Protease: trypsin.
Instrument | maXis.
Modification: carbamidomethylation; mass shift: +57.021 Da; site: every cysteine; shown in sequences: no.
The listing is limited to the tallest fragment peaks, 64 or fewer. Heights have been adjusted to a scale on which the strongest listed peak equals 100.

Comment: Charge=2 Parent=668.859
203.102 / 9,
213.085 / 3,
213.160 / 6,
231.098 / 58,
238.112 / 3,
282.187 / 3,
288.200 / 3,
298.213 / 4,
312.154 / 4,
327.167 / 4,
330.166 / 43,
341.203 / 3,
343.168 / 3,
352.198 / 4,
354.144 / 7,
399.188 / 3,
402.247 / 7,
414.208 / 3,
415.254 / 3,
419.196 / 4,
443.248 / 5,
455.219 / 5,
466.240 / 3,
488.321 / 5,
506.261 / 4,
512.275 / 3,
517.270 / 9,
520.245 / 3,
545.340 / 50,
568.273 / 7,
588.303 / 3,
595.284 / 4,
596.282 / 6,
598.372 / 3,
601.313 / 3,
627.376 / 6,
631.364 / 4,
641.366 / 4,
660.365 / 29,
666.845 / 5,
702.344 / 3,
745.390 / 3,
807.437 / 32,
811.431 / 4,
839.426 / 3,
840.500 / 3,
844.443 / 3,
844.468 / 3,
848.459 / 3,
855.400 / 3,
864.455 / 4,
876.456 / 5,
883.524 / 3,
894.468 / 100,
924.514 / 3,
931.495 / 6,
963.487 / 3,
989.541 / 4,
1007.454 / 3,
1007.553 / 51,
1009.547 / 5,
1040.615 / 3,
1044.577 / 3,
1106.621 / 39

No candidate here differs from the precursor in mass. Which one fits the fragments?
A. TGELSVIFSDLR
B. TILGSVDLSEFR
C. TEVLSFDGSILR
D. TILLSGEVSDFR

Selected: C, TEVLSFDGSILR. The b and y ions that match come to 1 for A, 0 for B, 11 for C and 0 for D.

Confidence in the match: near certain
Annotation:
a(2): 203.102
b(2)-H2O: 213.085
VL internal: 213.160
b(2): 231.098
y(2): 288.200
b(3)-H2O: 312.154
b(3): 330.166
a(4): 415.254
b(4): 443.248
y(4): 488.321
b(5)-H2O: 512.275
y(5): 545.340
y(6): 660.365
y(7): 807.437
y(8)-H2O: 876.456
y(8): 894.468
y(9)-H2O: 989.541
y(9): 1007.553
y(10): 1106.621